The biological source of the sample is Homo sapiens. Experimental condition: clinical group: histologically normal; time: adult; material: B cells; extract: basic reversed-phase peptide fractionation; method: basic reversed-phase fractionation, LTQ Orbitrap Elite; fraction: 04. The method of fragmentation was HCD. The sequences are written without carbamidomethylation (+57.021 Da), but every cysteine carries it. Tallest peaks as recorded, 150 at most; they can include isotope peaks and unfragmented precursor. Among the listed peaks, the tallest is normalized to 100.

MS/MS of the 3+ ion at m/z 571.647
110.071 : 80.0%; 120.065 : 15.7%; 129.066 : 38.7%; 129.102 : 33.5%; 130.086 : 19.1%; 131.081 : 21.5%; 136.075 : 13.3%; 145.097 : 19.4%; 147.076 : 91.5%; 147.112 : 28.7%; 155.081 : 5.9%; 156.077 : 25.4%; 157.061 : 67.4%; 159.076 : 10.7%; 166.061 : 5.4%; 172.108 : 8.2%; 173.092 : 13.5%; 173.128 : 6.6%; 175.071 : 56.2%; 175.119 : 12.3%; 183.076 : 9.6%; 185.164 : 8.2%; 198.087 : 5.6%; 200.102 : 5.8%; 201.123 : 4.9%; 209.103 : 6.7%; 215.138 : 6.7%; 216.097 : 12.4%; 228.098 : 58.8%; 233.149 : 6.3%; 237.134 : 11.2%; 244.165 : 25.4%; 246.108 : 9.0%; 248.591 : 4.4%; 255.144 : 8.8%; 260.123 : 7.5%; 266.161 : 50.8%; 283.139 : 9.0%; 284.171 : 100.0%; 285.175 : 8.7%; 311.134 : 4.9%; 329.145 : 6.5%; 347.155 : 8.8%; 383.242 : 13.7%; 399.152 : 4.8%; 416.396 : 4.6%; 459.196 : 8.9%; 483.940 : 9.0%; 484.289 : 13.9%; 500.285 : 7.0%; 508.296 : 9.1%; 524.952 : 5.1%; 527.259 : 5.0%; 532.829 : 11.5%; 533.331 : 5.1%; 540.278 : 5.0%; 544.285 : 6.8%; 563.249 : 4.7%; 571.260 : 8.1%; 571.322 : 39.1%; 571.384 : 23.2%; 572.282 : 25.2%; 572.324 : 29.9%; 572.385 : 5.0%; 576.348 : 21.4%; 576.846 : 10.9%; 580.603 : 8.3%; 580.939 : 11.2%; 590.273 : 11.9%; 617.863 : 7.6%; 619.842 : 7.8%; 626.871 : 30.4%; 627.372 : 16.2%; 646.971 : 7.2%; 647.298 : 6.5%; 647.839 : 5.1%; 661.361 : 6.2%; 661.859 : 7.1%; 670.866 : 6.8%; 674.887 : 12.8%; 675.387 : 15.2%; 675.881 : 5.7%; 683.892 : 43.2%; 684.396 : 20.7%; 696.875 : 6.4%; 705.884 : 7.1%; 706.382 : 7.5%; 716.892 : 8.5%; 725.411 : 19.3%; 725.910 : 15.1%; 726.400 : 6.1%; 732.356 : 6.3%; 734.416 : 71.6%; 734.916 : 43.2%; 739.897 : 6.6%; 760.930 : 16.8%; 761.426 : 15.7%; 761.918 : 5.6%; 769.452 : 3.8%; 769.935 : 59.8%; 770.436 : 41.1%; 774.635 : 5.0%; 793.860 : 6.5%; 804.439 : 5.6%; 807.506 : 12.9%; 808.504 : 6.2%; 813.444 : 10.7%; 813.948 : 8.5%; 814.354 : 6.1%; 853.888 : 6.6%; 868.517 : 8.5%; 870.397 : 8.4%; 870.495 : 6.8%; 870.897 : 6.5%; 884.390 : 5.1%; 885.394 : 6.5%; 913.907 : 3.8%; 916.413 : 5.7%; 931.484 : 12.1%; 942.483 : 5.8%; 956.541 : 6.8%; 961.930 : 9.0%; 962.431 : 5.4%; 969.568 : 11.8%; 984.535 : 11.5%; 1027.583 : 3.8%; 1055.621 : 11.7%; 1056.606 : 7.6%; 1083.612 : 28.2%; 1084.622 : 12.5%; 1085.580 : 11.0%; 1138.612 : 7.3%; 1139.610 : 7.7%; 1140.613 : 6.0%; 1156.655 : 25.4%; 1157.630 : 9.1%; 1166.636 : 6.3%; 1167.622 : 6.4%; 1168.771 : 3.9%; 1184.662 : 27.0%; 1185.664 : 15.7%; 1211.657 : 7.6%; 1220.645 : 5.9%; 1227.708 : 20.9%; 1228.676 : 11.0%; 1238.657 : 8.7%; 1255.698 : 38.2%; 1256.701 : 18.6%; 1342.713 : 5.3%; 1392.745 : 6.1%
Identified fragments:
110.071: imm H
129.102: y1-H2O
130.086: y1-NH3
131.081: internal SA-CO
145.097: internal AT-CO
147.076: a2
147.112: y1
155.081: internal AT-H2O
157.061: b2-H2O
159.076: internal SA
173.092: internal AT
173.128: internal TV-CO
175.071: b2
198.087: internal TN-H2O
201.123: internal TV
215.138: internal IT
216.097: internal TN
228.098: b3-H2O
237.134: internal VH
246.108: b3
260.123: internal SAT
266.161: y2-H2O
284.171: y2
285.175: y2 isotope
329.145: b4-H2O
347.155: b4
383.242: y3
484.289: y4
532.829: y9 2+
533.331: y9 2+ isotope
576.348: y10 2+
576.846: y10 2+ isotope
617.863: y11-H2O 2+
626.871: y11 2+
627.372: y11 2+ isotope
674.887: y12-H2O 2+
675.387: y12-H2O 2+ isotope
683.892: y12 2+
684.396: y12 2+ isotope
706.382: b14-H2O 2+
725.411: y13-H2O 2+
725.910: y13-H2O 2+ isotope
734.416: y13 2+
734.916: y13 2+ isotope
760.930: y14-H2O 2+
761.426: y14-H2O 2+ isotope
769.935: y14 2+
770.436: y14 2+ isotope
804.439: y15-H2O 2+
807.506: y7
808.504: y7 isotope
813.444: y15 2+
813.948: y15 2+ isotope
Candidate: SSATNTSTRPIITVHK
Reliability: 99%
Mods: none
Molecular formula: C72H125N23O25
Monoisotopic mass: 1711.9217 Da
Organism: Homo sapiens
Residues the ladder does not order: T8-R9, P10-I12